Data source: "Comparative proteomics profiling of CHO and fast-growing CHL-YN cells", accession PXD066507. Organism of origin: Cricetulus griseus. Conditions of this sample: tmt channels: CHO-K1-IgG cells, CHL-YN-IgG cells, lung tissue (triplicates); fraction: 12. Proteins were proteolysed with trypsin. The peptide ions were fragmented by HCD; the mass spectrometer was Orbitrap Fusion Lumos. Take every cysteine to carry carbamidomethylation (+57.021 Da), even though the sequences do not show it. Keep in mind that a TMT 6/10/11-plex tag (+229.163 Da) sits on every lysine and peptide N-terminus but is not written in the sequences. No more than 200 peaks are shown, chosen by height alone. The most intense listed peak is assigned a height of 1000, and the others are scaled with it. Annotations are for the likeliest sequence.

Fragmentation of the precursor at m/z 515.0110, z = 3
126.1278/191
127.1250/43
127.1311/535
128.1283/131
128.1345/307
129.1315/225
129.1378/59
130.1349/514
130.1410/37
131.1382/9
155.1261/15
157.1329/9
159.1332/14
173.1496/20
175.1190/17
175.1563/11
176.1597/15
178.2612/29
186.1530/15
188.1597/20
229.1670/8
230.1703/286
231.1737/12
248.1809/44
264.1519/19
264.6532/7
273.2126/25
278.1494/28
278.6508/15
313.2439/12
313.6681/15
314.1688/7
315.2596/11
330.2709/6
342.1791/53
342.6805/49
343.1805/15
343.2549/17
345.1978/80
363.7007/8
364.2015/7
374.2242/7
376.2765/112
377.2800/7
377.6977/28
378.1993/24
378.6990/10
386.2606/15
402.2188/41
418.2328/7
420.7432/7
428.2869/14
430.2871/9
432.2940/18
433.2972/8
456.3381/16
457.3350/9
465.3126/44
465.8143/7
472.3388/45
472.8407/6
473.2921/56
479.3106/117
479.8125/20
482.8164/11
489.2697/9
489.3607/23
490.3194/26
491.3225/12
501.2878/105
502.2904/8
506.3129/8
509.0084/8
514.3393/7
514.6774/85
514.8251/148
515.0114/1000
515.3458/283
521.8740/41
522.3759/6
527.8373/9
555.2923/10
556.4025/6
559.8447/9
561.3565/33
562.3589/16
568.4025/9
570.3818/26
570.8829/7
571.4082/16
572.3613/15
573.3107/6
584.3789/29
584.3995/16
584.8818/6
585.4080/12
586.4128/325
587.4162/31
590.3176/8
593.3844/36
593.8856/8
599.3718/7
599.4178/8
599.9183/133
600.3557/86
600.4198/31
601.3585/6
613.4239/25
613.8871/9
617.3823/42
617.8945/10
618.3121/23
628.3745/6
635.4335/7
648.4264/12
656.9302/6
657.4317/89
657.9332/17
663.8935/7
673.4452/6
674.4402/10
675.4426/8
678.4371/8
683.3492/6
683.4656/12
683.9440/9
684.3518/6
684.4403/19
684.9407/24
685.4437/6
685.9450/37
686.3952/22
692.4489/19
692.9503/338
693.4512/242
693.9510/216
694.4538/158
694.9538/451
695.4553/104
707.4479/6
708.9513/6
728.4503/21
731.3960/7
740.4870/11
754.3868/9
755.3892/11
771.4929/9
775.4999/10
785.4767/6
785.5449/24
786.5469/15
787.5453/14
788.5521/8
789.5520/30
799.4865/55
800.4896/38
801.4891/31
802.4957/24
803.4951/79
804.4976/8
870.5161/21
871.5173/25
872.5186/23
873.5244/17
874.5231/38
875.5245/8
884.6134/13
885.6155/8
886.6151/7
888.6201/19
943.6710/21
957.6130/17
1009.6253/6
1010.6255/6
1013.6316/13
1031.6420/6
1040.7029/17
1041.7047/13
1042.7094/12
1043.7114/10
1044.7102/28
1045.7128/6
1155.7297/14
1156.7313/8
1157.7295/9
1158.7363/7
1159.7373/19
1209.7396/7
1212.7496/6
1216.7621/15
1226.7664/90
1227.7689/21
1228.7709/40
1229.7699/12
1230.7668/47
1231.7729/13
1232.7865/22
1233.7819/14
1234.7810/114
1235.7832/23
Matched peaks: 376.28 [y1 +K] | 489.36 [y2 +L] | 586.41 [y3 +P] | 943.67 [y4 +K] | 472.34 [y4^2] | 521.87 [y5^2 +V] | 571.41 [y6^2 +V] | 599.92 [y7^2 +G] | 345.20 [b1 +D] | 402.22 [b2 +G] | 501.29 [b3 +V] | 600.36 [b4 +V] | 957.61 [b5 +K] | 479.31 [b5^2] | 527.84 [b6^2 +P] | 584.38 [b7^2 +L] | 568.40 [y3-H2O] | 374.22 [a2] | 473.29 [a3] | 572.36 [a4] | 509.01 [p-H2O^3] | 515.01 [p^3] | 556.40 [int(VVK)] | 613.42 [int(GVVK)] | 230.17 [tag ion] | 126.13 [reporter ion] | 127.13 [reporter ion] | 127.13 [reporter ion] | 128.13 [reporter ion] | 128.13 [reporter ion] | 129.13 [reporter ion] | 129.14 [reporter ion] | 130.13 [reporter ion] | 130.14 [reporter ion] | 131.14 [reporter ion] | 231.17 [tag ion iso1] | 377.28 [y1 iso1] | 472.84 [y4^2 iso1] | 479.81 [b5^2 iso1] | 502.29 [b3 iso1] | 515.35 [p^3 iso1] | 522.38 [y5^2 iso1] | 584.88 [b7^2 iso1] | 587.42 [y3 iso1] | 600.42 [y7^2 iso1] | 601.36 [b4 iso1]
Possible sequences:
1. DGVVKPLK (0.99)
PTMs: only the fixed ones
Molecular formula: C63[13C]12H130N13[15N]3O17
Calculated mass: 1542.0113 Da
Matched intensity: 54%
Bonds covered: 7 of 7
Observed mass: 1542.011 Da
Order taken from the database: none
Likely interfering peptide: MGHAGAIIAGGK, charge 3, m/z 514.31; its peaks: 418.23 [b2] | 433.30 [y2] | 490.32 [y3] | 555.29 [b3] | 561.36 [y4] | 674.44 [y5] | 683.35 [b5] | 754.39 [b6]